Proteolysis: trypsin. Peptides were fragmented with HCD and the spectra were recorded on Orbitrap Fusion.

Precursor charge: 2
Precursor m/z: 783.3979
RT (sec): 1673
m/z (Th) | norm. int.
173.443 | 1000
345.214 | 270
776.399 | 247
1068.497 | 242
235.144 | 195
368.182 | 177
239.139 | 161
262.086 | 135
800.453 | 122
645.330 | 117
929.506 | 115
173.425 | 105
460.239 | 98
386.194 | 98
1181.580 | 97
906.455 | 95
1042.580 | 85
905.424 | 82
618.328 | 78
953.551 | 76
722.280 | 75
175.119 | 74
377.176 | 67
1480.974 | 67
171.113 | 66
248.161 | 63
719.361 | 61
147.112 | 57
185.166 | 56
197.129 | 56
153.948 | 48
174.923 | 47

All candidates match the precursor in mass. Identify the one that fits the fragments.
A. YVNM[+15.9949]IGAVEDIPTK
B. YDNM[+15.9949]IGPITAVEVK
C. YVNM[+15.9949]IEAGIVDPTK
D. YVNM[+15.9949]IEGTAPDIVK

Answer: C
Counting the matched b and y ions gives 6 for A, 1 for B, 8 for C and 5 for D.

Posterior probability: 0.99
Annotated peaks:
ion	m/z
y1	147.112
y2	248.161
y3	345.214
y4	460.239
y8	800.453
y9	929.506
y10	1042.580
b3	377.176
a2	235.144